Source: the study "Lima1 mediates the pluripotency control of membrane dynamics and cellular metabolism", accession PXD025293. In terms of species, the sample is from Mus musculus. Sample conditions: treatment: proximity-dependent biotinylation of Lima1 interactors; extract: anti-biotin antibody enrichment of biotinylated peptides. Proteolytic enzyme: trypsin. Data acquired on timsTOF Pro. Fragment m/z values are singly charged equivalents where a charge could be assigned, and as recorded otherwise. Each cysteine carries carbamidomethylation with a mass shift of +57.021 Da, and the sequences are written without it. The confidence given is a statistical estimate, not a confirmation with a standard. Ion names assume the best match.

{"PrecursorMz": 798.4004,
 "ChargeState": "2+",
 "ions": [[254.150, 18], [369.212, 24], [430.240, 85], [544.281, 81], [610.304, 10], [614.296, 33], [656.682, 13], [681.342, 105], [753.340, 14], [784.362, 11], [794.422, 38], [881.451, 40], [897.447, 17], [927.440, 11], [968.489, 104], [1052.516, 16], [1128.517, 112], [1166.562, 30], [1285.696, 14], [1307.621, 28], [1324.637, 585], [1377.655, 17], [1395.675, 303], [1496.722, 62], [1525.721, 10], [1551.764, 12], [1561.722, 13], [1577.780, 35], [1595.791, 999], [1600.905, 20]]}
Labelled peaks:
- 254.150: b3-18
- 369.212: b4
- 430.240: y4
- 544.281: y5
- 610.304: b6-18
- 614.296: y11^2
- 681.342: y6
- 784.362: b8-18
- 794.422: y7
- 881.451: y8
- 897.447: b9-18
- 968.489: y9
- 1052.516: b10
- 1128.517: y10
- 1166.562: b11
- 1307.621: y12-17
- 1324.637: y12
- 1377.655: y13-18
- 1395.675: y13
- 1496.722: y14
- 1595.791: precursor
Possible sequences: {"VTAPVCSSIHNPTGR": 0.99}
Calculated mass: 1594.7886 Da
Precursor error: -1.5 ppm
Share of listed intensity explained: 95%
Cleavages seen: 11 of 14
Protein: Protein arginine N-methyltransferase 5 (Prmt5, Q8CIG8)
Residues: 617-631
Taxon: Mus musculus
Precursor neutral mass: 1594.786 Da
Order not fixed by the main ion series: P12-R15